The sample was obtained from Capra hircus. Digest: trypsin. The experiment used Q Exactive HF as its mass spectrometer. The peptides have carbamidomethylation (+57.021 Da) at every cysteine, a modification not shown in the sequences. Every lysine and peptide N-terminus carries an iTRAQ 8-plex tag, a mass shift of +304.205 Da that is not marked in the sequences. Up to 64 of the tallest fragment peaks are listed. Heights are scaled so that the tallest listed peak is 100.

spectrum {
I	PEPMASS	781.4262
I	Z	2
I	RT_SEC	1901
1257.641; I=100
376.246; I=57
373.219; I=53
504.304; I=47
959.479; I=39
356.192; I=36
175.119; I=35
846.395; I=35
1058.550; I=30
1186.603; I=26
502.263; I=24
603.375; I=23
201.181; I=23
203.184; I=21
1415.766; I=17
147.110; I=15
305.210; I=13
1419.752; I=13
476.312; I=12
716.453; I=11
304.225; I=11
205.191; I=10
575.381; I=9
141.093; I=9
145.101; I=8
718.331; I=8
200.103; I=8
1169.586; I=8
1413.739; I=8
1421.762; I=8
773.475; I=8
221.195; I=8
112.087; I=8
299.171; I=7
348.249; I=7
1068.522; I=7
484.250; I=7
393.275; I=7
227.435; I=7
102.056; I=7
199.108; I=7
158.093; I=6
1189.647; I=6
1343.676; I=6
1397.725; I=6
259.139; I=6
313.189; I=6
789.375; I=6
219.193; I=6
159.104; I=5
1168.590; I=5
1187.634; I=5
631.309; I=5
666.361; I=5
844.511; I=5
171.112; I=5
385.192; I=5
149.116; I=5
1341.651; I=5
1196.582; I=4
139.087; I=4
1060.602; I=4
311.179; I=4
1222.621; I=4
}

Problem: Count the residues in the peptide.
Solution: Peptide length = 12 residues.

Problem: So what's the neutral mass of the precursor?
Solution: By the relation M = (m/z − 1.00728) × 2, M is 1560.838 Da.

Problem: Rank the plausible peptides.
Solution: AQVLGASEEPTR
Confidence in the match: 0.99
Close rivals: none

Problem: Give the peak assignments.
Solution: 102.056 immonium E, 112.087 immonium R-NH3, 158.093 y1-NH3, 171.112 LG internal, 175.119 y1, 199.108 PT internal, 259.139 y2-NH3, 305.210 whole tag, 348.249 a1, 356.192 y3-NH3, 373.219 y3, 376.246 b1, 476.312 a2, 484.250 y4-H2O, 502.263 y4, 504.304 b2, 575.381 a3, 603.375 b3, 631.309 y5, 716.453 b4, 718.331 y6, 773.475 b5, 789.375 y7, 844.511 b6, 846.395 y8, 959.479 y9, 1058.550 y10, 1060.602 b8, 1168.590 y11-H2O, 1169.586 y11-NH3, 1186.603 y11, 1189.647 b9

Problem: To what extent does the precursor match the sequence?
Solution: The calculated m/z equals 781.4280; accordingly, the error equals -2.3 ppm.

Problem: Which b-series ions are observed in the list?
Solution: b1, b2, b3, b4, b5, b6, b8 and b9.

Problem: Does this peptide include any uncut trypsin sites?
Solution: None were missed.